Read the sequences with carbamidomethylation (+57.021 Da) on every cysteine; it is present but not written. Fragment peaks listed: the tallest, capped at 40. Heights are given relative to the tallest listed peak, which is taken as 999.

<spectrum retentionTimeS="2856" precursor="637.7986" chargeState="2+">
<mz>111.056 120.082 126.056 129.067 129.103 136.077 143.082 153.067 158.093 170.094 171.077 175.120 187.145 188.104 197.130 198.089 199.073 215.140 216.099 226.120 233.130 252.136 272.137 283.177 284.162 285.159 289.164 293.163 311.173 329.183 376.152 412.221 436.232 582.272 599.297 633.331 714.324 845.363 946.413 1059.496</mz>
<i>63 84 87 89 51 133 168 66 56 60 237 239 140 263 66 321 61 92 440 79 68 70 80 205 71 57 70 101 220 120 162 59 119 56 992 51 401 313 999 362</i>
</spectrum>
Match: NTITMDYFNR
Probability: 0.99
Explained intensity: 77%
Protein's organism: Homo sapiens
Measured neutral mass: 1273.583 Da
Fragment assignments:
m/z 120.082: immonium F
m/z 136.077: immonium Y
m/z 158.093: y1-NH3
m/z 175.120: y1
m/z 187.145: TI-CO internal
m/z 188.104: a2
m/z 197.130: TI-H2O internal
m/z 198.089: b2-H2O
m/z 199.073: b2-NH3
m/z 215.140: TI internal
m/z 216.099: b2
m/z 272.137: y2-NH3
m/z 289.164: y2
m/z 311.173: b3-H2O
m/z 329.183: b3
m/z 412.221: b4-H2O
m/z 436.232: y3
m/z 582.272: y4-NH3
m/z 599.297: y4
m/z 714.324: y5
m/z 845.363: y6
m/z 946.413: y7
m/z 1059.496: y8

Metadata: Organism(s): Homo sapiens. The peptide ions were fragmented by HCD.